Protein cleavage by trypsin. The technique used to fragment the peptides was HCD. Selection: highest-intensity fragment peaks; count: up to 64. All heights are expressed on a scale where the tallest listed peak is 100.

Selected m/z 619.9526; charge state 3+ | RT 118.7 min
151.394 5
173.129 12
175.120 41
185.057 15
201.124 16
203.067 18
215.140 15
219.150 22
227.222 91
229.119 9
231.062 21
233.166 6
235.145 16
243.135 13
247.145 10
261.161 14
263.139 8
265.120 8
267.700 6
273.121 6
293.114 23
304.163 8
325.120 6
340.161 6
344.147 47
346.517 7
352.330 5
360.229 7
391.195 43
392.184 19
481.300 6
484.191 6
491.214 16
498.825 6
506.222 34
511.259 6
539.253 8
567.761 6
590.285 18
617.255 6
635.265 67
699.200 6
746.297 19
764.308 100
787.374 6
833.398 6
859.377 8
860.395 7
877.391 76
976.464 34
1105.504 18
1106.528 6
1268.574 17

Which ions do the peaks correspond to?
175.120: y1 +R | 304.163: y2 +E | 391.195: y3 +S | 506.222: y4 +D | 635.265: y5 +E | 764.308: y6 +E | 877.391: y7 +L | 976.464: y8 +V | 1105.504: y9 +E | 1268.574: y10 +Y | 231.062: b2 +DD | 344.147: b3 +I | 491.214: b4 +F | 590.285: b5 +V | 617.255: y5-H2O | 746.297: y6-H2O | 859.377: y7-H2O | 203.067: a2 | 201.124: internal DI-CO | 215.140: internal LE-CO | 219.150: internal FV-CO | 229.119: internal DI | 233.166: internal IF-CO | 235.145: internal VY-CO | 243.135: internal LE | 247.145: internal FV | 261.161: internal IF | 263.139: internal VY | 265.120: internal YE-CO | 293.114: internal YE | 360.229: internal IFV | 392.184: internal VYE | 539.253: internal FVYE

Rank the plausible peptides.
1) DDIFVYEVLEEDSER, probability 99%

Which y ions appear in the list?
y1, y2, y3, y4, y5, y6, y7, y8, y9 and y10.

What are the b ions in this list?
b2, b3, b4 and b5.

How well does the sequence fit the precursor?
Since the calculated m/z is 619.9511, the error works out to +2.3 ppm.